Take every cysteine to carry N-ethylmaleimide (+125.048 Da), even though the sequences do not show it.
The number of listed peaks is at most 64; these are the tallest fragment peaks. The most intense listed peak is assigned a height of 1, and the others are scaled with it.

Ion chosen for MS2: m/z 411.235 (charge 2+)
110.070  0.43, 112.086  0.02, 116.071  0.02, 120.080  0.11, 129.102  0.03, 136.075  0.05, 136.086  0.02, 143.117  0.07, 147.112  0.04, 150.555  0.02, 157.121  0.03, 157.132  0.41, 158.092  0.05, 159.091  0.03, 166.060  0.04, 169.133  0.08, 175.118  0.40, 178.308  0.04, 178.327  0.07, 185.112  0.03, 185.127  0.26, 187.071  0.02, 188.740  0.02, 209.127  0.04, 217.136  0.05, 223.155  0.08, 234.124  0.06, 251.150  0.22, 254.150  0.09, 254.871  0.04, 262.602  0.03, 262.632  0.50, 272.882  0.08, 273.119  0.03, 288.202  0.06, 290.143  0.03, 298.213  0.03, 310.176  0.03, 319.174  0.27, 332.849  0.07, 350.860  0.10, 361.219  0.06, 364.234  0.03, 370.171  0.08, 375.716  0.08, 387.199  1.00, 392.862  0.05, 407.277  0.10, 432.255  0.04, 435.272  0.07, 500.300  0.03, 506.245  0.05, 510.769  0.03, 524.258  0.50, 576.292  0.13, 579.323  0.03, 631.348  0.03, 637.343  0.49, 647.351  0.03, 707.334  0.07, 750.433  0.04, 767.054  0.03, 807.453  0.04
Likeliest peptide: ALLHPDR
Estimated confidence: 50%
Lower-ranked matches: AILHPDR (prob. 50%)
The I/L forms fit the peaks equally well.
Precursor neutral mass: 820.455 Da
Assigned peaks for the leading candidate:
mz,ion
110.070,Imm-H
112.086,Imm-R-NH3
157.132,a2
158.092,y1-NH3
175.118,y1
185.127,b2
223.155,internal LH-CO
251.150,internal LH
262.632,y4(2+)
273.119,y2-NH3
290.143,y2
298.213,b3
319.174,y5(2+)
364.234,internal LLH
370.171,y3-NH3
375.716,y6(2+)
387.199,y3
407.277,a4
435.272,b4
506.245,y4-H2O
524.258,y4
637.343,y5
647.351,b6
750.433,y6

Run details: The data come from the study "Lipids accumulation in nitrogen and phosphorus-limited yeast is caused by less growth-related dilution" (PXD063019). The study's record names Yarrowia lipolytica and Rhodotorula toruloides. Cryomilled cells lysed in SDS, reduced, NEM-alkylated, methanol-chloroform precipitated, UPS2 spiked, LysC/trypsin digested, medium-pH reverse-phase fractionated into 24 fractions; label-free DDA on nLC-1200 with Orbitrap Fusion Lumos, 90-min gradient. Sample details: strain: IFO0880; material: cells; method: label-free data-dependent acquisition, Orbitrap Fusion Lumos. For digestion, trypsin was used. Fragment ions were generated by HCD.